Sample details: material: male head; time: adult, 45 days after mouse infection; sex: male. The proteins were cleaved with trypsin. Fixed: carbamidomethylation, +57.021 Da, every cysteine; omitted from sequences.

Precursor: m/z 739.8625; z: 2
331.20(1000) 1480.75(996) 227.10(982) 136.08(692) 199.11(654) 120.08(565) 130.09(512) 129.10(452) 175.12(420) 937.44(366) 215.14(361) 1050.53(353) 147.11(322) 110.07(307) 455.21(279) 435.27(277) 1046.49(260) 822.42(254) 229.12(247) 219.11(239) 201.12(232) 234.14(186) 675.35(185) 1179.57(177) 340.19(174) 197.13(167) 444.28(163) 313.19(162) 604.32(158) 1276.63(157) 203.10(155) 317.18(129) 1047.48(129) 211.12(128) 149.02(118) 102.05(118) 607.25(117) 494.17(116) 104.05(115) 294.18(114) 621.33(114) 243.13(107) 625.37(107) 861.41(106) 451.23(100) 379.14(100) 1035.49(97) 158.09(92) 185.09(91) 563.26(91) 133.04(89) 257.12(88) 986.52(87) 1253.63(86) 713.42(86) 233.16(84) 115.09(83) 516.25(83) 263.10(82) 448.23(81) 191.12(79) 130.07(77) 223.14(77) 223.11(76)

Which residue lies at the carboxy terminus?
Lysine, symbol K.

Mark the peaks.
* 147.11 = y1 +K
* 234.14 = y2 +S
* 331.20 = y3 +P
* 444.28 = y4 +L
* 604.32 = y5 +C
* 675.35 = y6 +A
* 822.42 = y7 +F
* 937.44 = y8 +D
* 1050.53 = y9 +I
* 1179.57 = y10 +E
* 1276.63 = y11 +P
* 203.10 = b2 +TT
* 129.10 = y1-H2O
* 130.09 = y1-NH3
* 313.19 = y3-H2O
* 185.09 = b2-H2O
* 340.19 = PEI internal
* 379.14 = FAC internal
* 455.21 = PEID internal
* 494.17 = DFAC internal
* 120.08 = imm F
* 133.04 = imm C(cam)

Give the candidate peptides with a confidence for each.
1) TTPEIDFACLPSK [firm, 99%]